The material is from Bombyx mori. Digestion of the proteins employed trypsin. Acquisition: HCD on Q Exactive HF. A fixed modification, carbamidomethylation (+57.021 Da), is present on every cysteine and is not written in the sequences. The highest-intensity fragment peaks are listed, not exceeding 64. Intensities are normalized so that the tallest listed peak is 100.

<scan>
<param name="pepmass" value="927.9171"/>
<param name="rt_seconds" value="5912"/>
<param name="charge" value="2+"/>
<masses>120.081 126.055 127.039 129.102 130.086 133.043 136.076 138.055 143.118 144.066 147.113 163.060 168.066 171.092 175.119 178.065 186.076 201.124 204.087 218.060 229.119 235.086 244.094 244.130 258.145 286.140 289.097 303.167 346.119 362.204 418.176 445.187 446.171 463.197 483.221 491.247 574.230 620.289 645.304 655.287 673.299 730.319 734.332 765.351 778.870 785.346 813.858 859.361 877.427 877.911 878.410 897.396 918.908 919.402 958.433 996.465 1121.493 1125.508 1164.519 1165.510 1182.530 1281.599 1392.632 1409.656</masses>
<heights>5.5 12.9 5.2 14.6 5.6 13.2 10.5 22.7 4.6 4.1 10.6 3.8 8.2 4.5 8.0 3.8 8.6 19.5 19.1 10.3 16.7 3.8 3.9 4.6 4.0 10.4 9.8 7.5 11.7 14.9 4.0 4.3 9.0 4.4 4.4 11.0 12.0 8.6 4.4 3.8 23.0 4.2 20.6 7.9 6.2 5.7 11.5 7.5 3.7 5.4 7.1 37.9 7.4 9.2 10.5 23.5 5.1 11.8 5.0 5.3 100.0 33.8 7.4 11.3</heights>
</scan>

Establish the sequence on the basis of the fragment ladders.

Precursor record: m/z 927.9171 | charge 2+ | neutral mass 1853.820 Da.

y series from the C-terminal end, starting value H2O + H+ (19.018):
y1 147.113: +128.095 = K
y3 362.204: +215.091 = tentatively N + T, or Q + S, order unknown
y4 491.247: +129.043 = E
y5 620.289: +129.042 = E
y6 734.332: +114.043 = N
y7 897.396: +163.064 = Y
y8 996.465: +99.069 = V
y9 1125.508: +129.043 = E
y10 1182.530: +57.022 = G
y11 1281.599: +99.069 = V
y12 1409.656: +128.057 = Q
Interval from the last y ion to the full peptide (MH+): 445.17 = an open gap

b series, read from the N-terminus, beginning at a proton (1.007):
b2 229.119: +228.112 = tentatively D + L/I, or E + V, or M + P, order unknown
b3 286.140: +57.021 = G
b4 446.171: +160.031 = C(+57.02)
b5 574.230: +128.059 = Q
b6 673.299: +99.069 = V
b7 730.319: +57.020 = G
b8 859.361: +129.042 = E
b9 958.433: +99.072 = V
b10 1121.493: +163.060 = Y

The steps fix [228.112]GCQVGEVYNEE[215.091]K, where a mass stands for residues that they leave open.

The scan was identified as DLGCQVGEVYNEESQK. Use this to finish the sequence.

The gap of 228.112 is DL, calculated 228.111.
The gap of 215.091 is SQ, calculated 215.091.
Peptide mass: 1853.810 Da (calculated).

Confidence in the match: very high
Assignments:
1182.530 → y10
897.396 → y7
1281.599 → y11
996.465 → y8
673.299 → b6
734.332 → y6
201.124 → a2
229.119 → b2
362.204 → y3
129.102 → y1-18
133.043 → immonium C(cam)
574.230 → b5
1125.508 → y9
346.119 → int GCQ
813.858 → y14^2
1409.656 → y12
491.247 → y4
147.113 → y1
136.076 → immonium Y
958.433 → b9
286.140 → b3
218.060 → int GC
289.097 → int CQ
919.402 → p-17^2
446.171 → b4
620.289 → y5
859.361 → b8
918.908 → p-18^2
1392.632 → y12-17
785.346 → y13^2
130.086 → y1-17
1165.510 → y10-17
1121.493 → b10
1164.519 → y10-18
645.304 → a6
445.187 → int GCQV
730.319 → b7
418.176 → a4
258.145 → a3
244.094 → int NE
655.287 → b6-18